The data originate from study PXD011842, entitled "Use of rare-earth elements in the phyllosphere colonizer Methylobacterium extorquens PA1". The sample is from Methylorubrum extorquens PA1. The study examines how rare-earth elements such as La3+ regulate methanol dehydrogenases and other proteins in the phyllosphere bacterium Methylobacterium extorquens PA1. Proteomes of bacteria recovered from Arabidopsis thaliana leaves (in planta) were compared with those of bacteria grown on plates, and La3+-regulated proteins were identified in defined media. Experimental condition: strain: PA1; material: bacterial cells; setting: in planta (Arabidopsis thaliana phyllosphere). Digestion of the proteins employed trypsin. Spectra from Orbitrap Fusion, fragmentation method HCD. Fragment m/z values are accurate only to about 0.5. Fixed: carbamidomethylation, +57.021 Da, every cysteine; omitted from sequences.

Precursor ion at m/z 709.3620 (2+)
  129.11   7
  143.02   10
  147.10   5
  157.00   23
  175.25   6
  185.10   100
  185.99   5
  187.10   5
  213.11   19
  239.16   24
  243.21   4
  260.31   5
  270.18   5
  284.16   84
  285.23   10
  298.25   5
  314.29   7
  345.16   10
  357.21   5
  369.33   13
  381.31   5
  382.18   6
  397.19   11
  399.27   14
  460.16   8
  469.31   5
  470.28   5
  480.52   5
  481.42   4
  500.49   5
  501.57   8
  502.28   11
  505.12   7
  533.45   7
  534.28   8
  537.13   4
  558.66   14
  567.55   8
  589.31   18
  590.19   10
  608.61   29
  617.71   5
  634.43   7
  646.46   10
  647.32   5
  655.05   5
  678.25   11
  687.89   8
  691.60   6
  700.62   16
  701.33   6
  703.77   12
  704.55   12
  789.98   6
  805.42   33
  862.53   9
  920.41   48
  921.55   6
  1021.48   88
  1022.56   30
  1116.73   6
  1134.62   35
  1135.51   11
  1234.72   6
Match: LAVLTDTDEDAVR
Confidence in the match: 99%
Alternative assignments: none
Modified residues: none; Elemental formula: C59H100N16O24; Calculated monoisotopic mass: 1416.7096 Da; Matched intensity: 60%; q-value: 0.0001; Observed mass: 1416.709 Da; Stretches of unproven order: L1-A2, T7-D8, A11-V12
Interpreted peaks: 185.10 b_2 | 1021.48 y_9 | 284.16 b_3 | 920.41 y_8 | 1134.62 y_10 | 805.42 y_7 | 1022.56 y_9 M+1 | 157.00 a_2 or y_1-H2O | 589.31 y_5 | 700.62 parent-H2O 2+ | 369.33 a_4 | 397.19 b_4 | 502.28 y_9-H2O 2+ | 1135.51 y_10 M+1 | 345.16 y_3 | 460.16 y_4 | 175.25 y_1 | 921.55 y_8 M+1 | 480.52 b_5-H2O